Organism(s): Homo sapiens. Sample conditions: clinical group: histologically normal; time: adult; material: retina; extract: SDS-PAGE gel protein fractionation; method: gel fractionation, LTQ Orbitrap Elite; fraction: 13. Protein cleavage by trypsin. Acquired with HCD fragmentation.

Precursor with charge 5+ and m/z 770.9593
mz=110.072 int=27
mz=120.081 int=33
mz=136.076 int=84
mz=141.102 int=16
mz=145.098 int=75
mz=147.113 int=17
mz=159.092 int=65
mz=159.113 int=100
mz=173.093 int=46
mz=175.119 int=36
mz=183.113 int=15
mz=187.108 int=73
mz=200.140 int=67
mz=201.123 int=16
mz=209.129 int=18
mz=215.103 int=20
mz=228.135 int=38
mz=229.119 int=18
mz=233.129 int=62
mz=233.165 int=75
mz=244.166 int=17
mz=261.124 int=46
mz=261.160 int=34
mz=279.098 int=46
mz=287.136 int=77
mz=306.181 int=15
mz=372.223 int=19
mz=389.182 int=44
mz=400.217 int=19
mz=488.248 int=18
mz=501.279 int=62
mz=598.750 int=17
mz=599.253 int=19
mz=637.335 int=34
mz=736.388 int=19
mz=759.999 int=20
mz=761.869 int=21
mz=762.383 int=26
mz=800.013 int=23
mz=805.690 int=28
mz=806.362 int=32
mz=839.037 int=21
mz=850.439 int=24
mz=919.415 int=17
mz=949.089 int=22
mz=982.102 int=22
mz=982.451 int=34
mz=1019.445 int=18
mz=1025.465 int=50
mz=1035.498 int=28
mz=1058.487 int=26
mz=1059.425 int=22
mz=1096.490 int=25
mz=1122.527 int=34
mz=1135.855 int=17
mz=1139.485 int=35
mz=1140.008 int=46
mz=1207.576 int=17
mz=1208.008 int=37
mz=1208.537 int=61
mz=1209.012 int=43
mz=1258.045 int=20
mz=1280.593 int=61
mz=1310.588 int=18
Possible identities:
1. TANLYDVETSELVHSLTGHDQELTHC(cam)C(cam)THPTQR at M+1 (65%)
2. TANLYDVETSELVHSLTGHDQ(deam)ELTHC(cam)C(cam)THPTQR (20%)
A deamidated peptide is hard to tell from a heavier isotope of the unmodified one.
Protein: WD repeat-containing protein 37 (WDR37, Q9Y2I8)
Residues: 304-336
Protein's organism: Homo sapiens
Peak assignments for the leading candidate: 175.119 -> y1; 501.279 -> y4; 1059.425 -> y8; 598.750 -> y9++; 1139.485 -> y19++; 759.999 -> y19+++; 1208.008 -> y20++; 805.690 -> y20+++; 919.415 -> y23+++; 982.102 -> y25+++; 1096.490 -> y28+++; 173.093 -> b2; 287.136 -> b3; 400.217 -> b4; 145.098 -> a2; 372.223 -> a4; 110.072 -> immonium H; 136.076 -> immonium Y; 599.253 -> y9++ isotope